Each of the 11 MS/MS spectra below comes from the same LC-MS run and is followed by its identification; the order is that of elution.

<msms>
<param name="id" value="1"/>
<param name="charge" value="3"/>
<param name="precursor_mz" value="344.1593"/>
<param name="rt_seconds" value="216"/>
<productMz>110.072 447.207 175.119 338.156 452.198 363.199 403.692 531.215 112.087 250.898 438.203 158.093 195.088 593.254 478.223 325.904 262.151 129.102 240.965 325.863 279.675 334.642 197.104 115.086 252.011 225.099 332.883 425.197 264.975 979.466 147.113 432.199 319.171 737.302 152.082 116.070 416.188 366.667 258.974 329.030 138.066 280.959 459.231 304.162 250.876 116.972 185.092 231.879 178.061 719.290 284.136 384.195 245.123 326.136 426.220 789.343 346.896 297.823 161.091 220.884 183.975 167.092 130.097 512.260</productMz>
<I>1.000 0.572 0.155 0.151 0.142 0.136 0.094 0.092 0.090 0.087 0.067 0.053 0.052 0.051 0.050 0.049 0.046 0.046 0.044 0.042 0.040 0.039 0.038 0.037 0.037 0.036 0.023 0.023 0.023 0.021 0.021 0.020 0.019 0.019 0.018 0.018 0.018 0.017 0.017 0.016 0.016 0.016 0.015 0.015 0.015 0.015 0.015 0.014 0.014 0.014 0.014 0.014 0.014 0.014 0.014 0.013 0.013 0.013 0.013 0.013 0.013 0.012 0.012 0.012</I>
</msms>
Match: HSGRDDTSR, 99%
Modifications: none
Explained intensity: 69%
Marked peaks: 110.072 = imm(H); 447.207 = y8^2; 175.119 = y1; 338.156 = precursor-H2O^3; 363.199 = y3; 403.692 = y7^2; 112.087 = imm(R-NH3); 438.203 = y8-H2O^2; 158.093 = y1-NH3; 593.254 = y5; 478.223 = y4; 262.151 = y2; 334.642 = b6^2; 197.104 = a2; 225.099 = b2; 416.188 = SGRD internal; 366.667 = y6-NH3^2; 245.123 = y2-NH3; 789.343 = y7-NH3

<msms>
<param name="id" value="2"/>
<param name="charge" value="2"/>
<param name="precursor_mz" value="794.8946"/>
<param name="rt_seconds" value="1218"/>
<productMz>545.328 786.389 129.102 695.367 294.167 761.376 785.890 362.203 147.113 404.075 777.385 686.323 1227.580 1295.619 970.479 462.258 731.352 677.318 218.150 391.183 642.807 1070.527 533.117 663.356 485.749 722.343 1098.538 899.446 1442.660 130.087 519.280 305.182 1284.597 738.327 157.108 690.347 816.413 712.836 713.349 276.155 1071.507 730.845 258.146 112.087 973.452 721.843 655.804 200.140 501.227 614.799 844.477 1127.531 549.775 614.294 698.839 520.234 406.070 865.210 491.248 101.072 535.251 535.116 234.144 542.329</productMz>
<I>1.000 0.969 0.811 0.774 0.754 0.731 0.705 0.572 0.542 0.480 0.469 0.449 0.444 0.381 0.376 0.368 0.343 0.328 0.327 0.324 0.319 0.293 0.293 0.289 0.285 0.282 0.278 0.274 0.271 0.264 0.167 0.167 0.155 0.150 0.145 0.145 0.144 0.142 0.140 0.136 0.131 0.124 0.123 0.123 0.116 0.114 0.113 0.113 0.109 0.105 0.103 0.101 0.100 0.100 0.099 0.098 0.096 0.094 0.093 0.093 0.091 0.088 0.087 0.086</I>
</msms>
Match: RHPAGPPGEAQEGSAK, 99%
Modifications: none
Explained intensity: 65%
Marked peaks: 786.389 = precursor-NH3^2; 129.102 = y1-H2O; 695.367 = b7-H2O; 294.167 = b2; 785.890 = precursor-H2O^2; 362.203 = y4; 147.113 = y1; 686.323 = b14^2; 1227.580 = b12; 1295.619 = y14; 970.479 = b10; 462.258 = b4; 677.318 = b14-H2O^2; 218.150 = y2; 642.807 = b13^2; 1070.527 = y11; 485.749 = b10^2; 1098.538 = b11; 899.446 = b9; 1442.660 = b15; 130.087 = y1-NH3; 519.280 = b5; 305.182 = y3; 1284.597 = b13; 690.347 = y7; 712.836 = b15-H2O^2; 276.155 = b2-H2O; 112.087 = imm(R-NH3); 973.452 = y10; 721.843 = b15^2; 200.140 = y2-H2O; 614.799 = b12^2 M+1; 1127.531 = y12; 549.775 = b11^2; 614.294 = b12^2; 491.248 = y5; 101.072 = imm(Q)

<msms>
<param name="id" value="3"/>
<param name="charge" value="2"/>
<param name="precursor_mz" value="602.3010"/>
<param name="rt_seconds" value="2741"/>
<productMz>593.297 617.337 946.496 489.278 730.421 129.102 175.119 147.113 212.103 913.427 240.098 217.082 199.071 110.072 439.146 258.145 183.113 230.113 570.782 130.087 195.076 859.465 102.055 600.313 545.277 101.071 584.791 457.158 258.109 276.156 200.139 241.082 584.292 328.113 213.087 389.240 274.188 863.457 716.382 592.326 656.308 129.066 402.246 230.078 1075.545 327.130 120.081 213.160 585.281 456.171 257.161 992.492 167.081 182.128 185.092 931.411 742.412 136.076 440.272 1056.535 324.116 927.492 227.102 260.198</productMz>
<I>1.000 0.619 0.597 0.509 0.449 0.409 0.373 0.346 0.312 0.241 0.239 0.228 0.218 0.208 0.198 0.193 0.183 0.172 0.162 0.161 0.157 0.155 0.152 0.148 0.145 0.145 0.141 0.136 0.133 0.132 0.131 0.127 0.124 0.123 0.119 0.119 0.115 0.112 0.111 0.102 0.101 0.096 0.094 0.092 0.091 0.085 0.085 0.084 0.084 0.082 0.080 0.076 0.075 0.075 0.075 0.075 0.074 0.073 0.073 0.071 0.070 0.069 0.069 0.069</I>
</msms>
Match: QQ[+0.9840]SELQSQVR, 98%
Modifications: deamidation on Q2
Explained intensity: 53%
Marked peaks: 593.297 = precursor-H2O^2; 617.337 = y5; 946.496 = y8; 489.278 = y4; 730.421 = y6; 175.119 = y1; 240.098 = b2-H2O; 217.082 = Q[+0.9840]S internal; 199.071 = Q[+0.9840]S-H2O internal; 230.113 = a2; 859.465 = y7; 102.055 = imm(E); 600.313 = y5-NH3; 101.071 = a1; 457.158 = b4-NH3; 258.109 = b2; 241.082 = b2-NH3; 328.113 = b3-NH3; 274.188 = y2; 402.246 = y3; 1075.545 = y9; 327.130 = b3-H2O; 456.171 = b4-H2O; 257.161 = y2-NH3

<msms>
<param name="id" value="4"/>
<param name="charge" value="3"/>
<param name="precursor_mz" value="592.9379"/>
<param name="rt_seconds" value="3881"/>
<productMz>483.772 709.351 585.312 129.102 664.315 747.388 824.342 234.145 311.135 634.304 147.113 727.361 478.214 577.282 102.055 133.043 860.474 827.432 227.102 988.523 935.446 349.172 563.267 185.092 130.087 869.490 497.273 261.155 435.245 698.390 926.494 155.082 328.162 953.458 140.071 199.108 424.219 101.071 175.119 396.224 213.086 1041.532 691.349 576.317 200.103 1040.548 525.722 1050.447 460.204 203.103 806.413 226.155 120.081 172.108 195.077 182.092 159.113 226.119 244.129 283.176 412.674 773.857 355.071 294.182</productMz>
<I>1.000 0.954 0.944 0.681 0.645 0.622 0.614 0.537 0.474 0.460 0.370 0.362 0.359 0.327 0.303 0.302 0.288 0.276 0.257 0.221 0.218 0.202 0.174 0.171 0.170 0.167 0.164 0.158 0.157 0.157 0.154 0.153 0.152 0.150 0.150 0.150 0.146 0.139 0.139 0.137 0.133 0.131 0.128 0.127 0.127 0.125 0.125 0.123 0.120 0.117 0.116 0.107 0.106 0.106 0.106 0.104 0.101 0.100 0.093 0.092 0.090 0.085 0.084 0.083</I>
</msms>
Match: ETGPKVDPEC[+57.0215]SVEDSK, 99%
Modifications: carbamidomethylation on C10
Explained intensity: 45%
Marked peaks: 709.351 = b7-H2O; 129.102 = y1-H2O; 664.315 = y6; 824.342 = y7; 234.145 = y2; 147.113 = y1; 727.361 = b7; 478.214 = y4; 577.282 = y5; 102.055 = a1; 133.043 = imm(C(cam)); 935.446 = b9-H2O; 349.172 = y3; 130.087 = y1-NH3; 953.458 = b9; 213.086 = b2-H2O; 525.722 = y9^2; 1050.447 = y9; 460.204 = y4-H2O; 203.103 = a2; 283.176 = GPK internal; 412.674 = y7^2; 773.857 = y14^2

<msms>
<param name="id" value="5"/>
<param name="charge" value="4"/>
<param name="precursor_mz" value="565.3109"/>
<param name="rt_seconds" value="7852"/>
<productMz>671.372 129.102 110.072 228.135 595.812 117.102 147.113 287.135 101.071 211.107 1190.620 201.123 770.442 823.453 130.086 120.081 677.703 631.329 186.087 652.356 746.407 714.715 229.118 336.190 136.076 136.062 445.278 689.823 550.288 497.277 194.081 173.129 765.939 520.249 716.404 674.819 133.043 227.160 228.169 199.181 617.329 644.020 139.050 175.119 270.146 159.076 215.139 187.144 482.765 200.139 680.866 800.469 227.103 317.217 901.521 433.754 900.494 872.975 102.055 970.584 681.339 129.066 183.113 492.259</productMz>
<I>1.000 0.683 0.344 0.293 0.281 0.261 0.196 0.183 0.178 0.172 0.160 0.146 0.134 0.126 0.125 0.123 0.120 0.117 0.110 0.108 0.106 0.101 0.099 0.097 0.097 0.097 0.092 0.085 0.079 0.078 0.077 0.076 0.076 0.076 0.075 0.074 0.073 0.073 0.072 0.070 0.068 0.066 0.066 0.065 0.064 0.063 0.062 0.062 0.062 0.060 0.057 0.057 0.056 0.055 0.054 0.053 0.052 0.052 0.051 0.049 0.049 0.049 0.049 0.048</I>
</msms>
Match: VQTGQVDVKLPEGHVPEGAGLK, 99%
Modifications: none
Explained intensity: 66%
Marked peaks: 671.372 = y7; 129.102 = y1-H2O; 110.072 = imm(H); 228.135 = b2; 595.812 = y12^2; 147.113 = y1; 287.135 = QTG internal; 101.071 = imm(Q); 211.107 = b2-NH3; 1190.620 = y12; 770.442 = y8; 823.453 = y16^2; 130.086 = y1-NH3; 677.703 = y20^3; 186.087 = GQ internal; 652.356 = y13^2; 336.190 = y7^2; 445.278 = y5; 765.939 = y15^2; 520.249 = PEGHV internal; 716.404 = y14^2; 228.169 = VK internal; 644.020 = y19^3; 159.076 = TG internal; 482.765 = y10^2; 200.139 = a2; 227.103 = PE internal; 317.217 = y3; 872.975 = y17^2; 102.055 = imm(E); 129.066 = GA internal

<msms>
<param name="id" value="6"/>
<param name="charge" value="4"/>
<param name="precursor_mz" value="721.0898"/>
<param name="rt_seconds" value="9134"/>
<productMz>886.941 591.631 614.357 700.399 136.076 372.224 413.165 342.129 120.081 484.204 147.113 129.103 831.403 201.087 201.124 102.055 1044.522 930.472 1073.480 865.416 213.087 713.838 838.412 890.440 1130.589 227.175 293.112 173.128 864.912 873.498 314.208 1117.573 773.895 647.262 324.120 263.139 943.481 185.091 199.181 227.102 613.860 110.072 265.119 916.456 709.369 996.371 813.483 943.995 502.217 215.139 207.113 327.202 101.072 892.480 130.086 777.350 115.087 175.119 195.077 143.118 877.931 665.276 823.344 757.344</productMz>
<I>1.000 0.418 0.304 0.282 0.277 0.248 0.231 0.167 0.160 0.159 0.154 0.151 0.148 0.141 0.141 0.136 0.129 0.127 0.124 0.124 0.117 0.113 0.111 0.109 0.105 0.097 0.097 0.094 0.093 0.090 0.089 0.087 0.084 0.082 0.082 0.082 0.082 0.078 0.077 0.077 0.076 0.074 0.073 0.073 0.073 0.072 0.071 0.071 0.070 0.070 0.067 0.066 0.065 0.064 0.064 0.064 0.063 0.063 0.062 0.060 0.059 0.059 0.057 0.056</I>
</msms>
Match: ETEAAYESDIPEELC[+57.0215]GHHLPQQSLK, 90%
Modifications: carbamidomethylation on C15
Explained intensity: 60%
Marked peaks: 886.941 = y15^2; 591.631 = y15^3; 700.399 = y6; 136.076 = imm(Y); 413.165 = b4-H2O; 342.129 = b3-H2O; 484.204 = b5-H2O; 147.113 = y1; 129.103 = y1-H2O; 201.087 = EA internal; 201.124 = SL internal; 102.055 = a1; 1044.522 = y18^2; 213.087 = b2-H2O; 838.412 = y14^2; 293.112 = YE internal; 173.128 = SL-CO internal; 773.895 = y13^2; 647.262 = b6-H2O; 943.481 = y16^2; 227.102 = PE internal; 110.072 = imm(H); 265.119 = YE-CO internal; 709.369 = y12^2; 996.371 = b9; 813.483 = y7; 502.217 = b5; 101.072 = imm(Q); 130.086 = y1-NH3; 877.931 = y15-H2O^2; 665.276 = b6

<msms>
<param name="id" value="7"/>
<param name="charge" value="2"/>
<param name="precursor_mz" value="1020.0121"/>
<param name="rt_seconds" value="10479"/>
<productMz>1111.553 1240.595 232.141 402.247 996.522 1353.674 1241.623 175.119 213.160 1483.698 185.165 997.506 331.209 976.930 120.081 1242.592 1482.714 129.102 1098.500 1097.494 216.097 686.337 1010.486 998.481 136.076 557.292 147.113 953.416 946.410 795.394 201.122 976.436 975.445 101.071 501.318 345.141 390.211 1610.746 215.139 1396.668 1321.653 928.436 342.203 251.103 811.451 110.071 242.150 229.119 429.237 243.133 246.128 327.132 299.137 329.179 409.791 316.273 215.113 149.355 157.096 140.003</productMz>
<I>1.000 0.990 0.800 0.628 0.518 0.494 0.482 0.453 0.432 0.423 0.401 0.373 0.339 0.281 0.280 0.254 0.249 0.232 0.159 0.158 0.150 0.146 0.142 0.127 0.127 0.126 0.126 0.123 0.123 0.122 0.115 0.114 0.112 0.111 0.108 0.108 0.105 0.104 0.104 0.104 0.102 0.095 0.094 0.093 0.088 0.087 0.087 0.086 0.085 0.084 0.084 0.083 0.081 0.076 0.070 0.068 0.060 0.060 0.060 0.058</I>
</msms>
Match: LVESGAELEN[+0.9840]GQFYVAVGR, 90% / LVESGAELENGQ[+0.9840]FYVAVGR, 5%
Modifications: deamidation on N10
Explained intensity: 65%
Marked peaks, assuming the first: 1111.553 = y10; 1240.595 = y11; 232.141 = y2; 402.247 = y4; 996.522 = y9; 1353.674 = y12; 175.119 = y1; 213.160 = b2; 185.165 = a2; 331.209 = y3; 120.081 = imm(F); 1482.714 = y13; 129.102 = VG-CO internal; 216.097 = SGA internal; 686.337 = b7; 136.076 = imm(Y); 557.292 = b6; 201.122 = VE-CO internal; 101.071 = imm(Q); 501.318 = y5; 345.141 = ESGA internal; 215.139 = EL-CO internal; 342.203 = b3; 811.451 = y7; 229.119 = VE internal; 429.237 = b4; 243.133 = EL internal; 215.113 = y2-NH3; 157.096 = VG internal

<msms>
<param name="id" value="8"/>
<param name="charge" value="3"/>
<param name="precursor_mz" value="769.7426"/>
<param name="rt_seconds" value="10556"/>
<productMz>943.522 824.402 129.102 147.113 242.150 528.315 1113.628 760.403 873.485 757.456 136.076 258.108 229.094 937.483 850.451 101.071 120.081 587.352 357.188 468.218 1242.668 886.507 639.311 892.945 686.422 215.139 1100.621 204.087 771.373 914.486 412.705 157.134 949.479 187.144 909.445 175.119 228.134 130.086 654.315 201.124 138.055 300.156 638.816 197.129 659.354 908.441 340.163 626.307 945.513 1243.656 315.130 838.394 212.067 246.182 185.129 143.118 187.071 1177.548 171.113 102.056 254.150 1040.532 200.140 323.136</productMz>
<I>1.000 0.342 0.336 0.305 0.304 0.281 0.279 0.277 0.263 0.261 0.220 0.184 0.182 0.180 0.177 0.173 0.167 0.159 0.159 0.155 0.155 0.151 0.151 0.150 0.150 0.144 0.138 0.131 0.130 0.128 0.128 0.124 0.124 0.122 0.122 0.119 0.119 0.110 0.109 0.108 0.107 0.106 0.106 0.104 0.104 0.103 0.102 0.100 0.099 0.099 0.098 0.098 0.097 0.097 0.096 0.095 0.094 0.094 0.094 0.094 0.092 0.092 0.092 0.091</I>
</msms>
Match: NNKPNAGQIQEGIGEAVNNIVK, 99%
Modifications: none
Explained intensity: 59%
Marked peaks: 943.522 = y9; 824.402 = b8; 129.102 = y1-H2O; 147.113 = y1; 242.150 = QI internal; 1113.628 = y11; 757.456 = y7; 258.108 = QE internal; 229.094 = b2; 937.483 = b9; 101.071 = imm(Q); 587.352 = y5; 357.188 = b3; 468.218 = PNAGQ internal; 1242.668 = y12; 886.507 = y8; 686.422 = y6; 412.705 = b8^2; 909.445 = b18-NH3^2; 228.134 = NI internal; 130.086 = y1-NH3; 300.156 = EGI internal; 340.163 = b3-NH3; 626.307 = b12^2; 315.130 = QEG internal; 212.067 = b2-NH3; 246.182 = y2; 143.118 = GI-CO internal; 187.071 = EG internal; 1177.548 = b11-NH3; 171.113 = GI internal; 102.056 = imm(E); 200.140 = NI-CO internal

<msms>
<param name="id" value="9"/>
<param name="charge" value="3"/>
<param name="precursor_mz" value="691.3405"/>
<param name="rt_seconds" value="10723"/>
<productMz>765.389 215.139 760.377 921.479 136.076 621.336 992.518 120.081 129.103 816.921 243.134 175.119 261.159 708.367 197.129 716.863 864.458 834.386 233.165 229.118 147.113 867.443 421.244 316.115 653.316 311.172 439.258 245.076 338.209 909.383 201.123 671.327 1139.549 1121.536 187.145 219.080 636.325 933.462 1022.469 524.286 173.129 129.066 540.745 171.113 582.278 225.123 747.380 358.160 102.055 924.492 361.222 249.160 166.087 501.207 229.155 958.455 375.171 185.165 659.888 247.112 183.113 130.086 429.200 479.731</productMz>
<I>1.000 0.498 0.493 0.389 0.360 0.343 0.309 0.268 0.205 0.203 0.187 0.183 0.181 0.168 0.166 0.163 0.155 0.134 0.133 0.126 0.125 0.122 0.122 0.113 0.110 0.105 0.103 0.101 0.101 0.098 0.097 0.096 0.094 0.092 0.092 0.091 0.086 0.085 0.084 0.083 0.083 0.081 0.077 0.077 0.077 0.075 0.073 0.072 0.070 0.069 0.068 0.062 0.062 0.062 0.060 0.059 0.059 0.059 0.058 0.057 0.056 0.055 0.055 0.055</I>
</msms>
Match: EILDEAYVM[+15.9949]AGVGSPYVSR, 99%
Modifications: oxidation on M9
Explained intensity: 62%
Marked peaks: 765.389 = y7; 215.139 = a2; 921.479 = y9; 136.076 = imm(Y); 621.336 = y5; 992.518 = y10; 243.134 = b2; 175.119 = y1; 708.367 = y6; 864.458 = y8; 834.386 = b7; 229.118 = LD internal; 316.115 = DEA internal; 653.316 = b6-H2O; 311.172 = y5^2; 245.076 = DE internal; 338.209 = b3-H2O; 201.123 = LD-CO internal; 671.327 = b6; 1139.549 = y11; 1121.536 = y11-H2O; 219.080 = M[+15.9949]A internal; 933.462 = b8; 524.286 = y4; 129.066 = AG internal; 582.278 = b5-H2O; 225.123 = b2-H2O; 747.380 = y7-H2O; 358.160 = LDE internal; 102.055 = a1; 361.222 = y3; 375.171 = VM[+15.9949]AG internal; 247.112 = VM[+15.9949] internal; 429.200 = LDEA internal

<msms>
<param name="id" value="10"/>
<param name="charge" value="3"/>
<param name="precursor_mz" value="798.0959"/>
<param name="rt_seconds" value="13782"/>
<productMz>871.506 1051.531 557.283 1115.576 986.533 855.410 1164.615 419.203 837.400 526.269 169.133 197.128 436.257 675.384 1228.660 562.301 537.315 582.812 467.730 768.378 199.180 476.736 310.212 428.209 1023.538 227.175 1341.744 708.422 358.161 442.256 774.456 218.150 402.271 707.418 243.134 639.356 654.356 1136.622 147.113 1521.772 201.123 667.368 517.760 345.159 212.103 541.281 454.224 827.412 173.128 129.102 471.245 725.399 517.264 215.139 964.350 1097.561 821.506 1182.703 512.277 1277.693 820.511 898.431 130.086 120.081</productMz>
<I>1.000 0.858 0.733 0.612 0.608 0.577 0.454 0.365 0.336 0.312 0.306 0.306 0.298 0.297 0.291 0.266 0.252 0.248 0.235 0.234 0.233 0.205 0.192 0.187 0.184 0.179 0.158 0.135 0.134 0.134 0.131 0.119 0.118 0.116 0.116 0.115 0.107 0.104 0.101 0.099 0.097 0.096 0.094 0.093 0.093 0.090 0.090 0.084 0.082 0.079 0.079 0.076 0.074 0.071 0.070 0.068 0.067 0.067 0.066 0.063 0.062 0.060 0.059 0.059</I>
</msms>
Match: RWVDPNSPVLLEDPVLC[+57.0215]ALAK, 90%
Modifications: carbamidomethylation on C17
Explained intensity: 90%
Marked peaks: 871.506 = y8; 1051.531 = b9; 557.283 = b4; 1115.576 = y10; 986.533 = y9; 855.410 = b7; 1164.615 = b10; 419.203 = b7-H2O^2; 837.400 = b7-H2O; 526.269 = b9^2; 169.133 = PV-CO internal; 197.128 = PV internal; 436.257 = y8^2; 675.384 = y6; 1228.660 = y11; 562.301 = y5; 582.812 = b10^2; 467.730 = b8-H2O^2; 768.378 = b6; 199.180 = LL-CO internal; 476.736 = b8^2; 310.212 = PVL internal; 428.209 = b7^2; 1023.538 = a9; 227.175 = LL internal; 1341.744 = y12; 358.161 = LED internal; 442.256 = b3; 774.456 = y7; 218.150 = y2; 402.271 = y4; 243.134 = LE internal; 639.356 = b11^2; 1136.622 = a10; 147.113 = y1; 1521.772 = b13; 201.123 = y2-NH3; 667.368 = PVLLED internal; 517.760 = b9-NH3^2; 345.159 = LC[+57.0215]A internal; 212.103 = PN internal; 541.281 = PVLC[+57.0215]A internal; 827.412 = a7; 129.102 = y1-H2O; 471.245 = LLED internal; 517.264 = b9-H2O^2; 215.139 = LE-CO internal; 1097.561 = y10-H2O; 1277.693 = b11; 130.086 = y1-NH3

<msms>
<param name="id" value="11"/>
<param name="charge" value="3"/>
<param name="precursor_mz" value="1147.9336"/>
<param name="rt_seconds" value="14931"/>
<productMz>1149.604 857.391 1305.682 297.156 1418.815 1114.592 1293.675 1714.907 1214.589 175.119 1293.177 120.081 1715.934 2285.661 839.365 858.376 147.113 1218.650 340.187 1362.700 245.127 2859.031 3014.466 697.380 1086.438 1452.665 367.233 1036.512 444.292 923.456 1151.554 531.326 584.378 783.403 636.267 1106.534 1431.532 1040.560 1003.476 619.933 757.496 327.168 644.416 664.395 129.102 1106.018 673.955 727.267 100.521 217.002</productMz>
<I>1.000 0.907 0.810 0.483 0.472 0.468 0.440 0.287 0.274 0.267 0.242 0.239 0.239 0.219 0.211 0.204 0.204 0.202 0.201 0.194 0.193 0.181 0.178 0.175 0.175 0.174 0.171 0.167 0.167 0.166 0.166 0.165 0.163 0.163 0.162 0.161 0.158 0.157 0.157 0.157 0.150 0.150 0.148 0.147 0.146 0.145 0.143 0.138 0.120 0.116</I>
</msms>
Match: QGSPDC[+57.0215]VIPFLPLESSPAQLSSDTASLLSGLVR, 90%
Modifications: carbamidomethylation on C6
Explained intensity: 49%
Marked peaks: 857.391 = b8; 1305.682 = y13; 297.156 = PAQ internal; 1114.592 = y22^2; 1293.675 = y25^2 M+1; 1714.907 = y17; 1214.589 = b11; 175.119 = y1; 1293.177 = y25^2; 120.081 = imm(F); 839.365 = b8-H2O; 1218.650 = y12; 340.187 = PLE internal; 245.127 = a3; 444.292 = y4; 531.326 = y5; 757.496 = y7; 644.416 = y6; 727.267 = b7-NH3

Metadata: Biological source: Homo sapiens. Sample details: material: cell line; strain: SKOV3IP1. Proteins were proteolysed with trypsin. These are HCD spectra.